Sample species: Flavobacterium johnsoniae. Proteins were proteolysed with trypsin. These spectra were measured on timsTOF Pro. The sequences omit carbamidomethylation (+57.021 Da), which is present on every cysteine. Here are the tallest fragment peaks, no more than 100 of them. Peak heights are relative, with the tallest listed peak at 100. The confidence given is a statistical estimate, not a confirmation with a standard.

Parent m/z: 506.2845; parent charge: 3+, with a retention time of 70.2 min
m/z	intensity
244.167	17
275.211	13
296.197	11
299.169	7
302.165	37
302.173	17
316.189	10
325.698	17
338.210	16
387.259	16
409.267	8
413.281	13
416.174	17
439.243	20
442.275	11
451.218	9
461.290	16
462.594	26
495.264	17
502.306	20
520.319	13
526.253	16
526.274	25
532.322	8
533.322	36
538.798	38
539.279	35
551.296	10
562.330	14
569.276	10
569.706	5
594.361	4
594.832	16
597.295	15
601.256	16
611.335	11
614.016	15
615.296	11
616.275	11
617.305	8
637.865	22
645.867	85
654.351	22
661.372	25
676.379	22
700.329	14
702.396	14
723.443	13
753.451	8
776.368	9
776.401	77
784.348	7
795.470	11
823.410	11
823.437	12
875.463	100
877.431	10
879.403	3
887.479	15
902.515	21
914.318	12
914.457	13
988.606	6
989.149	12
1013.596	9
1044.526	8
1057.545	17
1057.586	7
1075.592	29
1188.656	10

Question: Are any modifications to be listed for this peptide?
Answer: None.

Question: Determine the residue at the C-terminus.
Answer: Lysine, symbol K.

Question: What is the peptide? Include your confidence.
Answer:
1. NITLSIVDEAWKK, probability 99%

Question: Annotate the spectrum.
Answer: 275.211 [y2+] | 461.290 [y3+] | 532.322 [y4+] | 661.372 [y5+] | 776.401 [y6+] | 875.463 [y7+] | 1075.592 [y9+] | 1188.656 [y10+] | 594.832 [y10++] | 442.275 [b4+] | 1057.586 [y9-H2O+] | 723.443 [b7-H2O+] | 302.173 [int. TLS] | 413.281 [int. LSIV]

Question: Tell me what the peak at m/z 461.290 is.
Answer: The signal at m/z 461.290 corresponds to y3+, namely the last 3 residues (WKK), charge 1+.

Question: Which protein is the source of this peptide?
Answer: Protein translocase subunit SecA (secA, A0A1M5JL05), residues 954 to 966.

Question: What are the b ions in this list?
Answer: b4.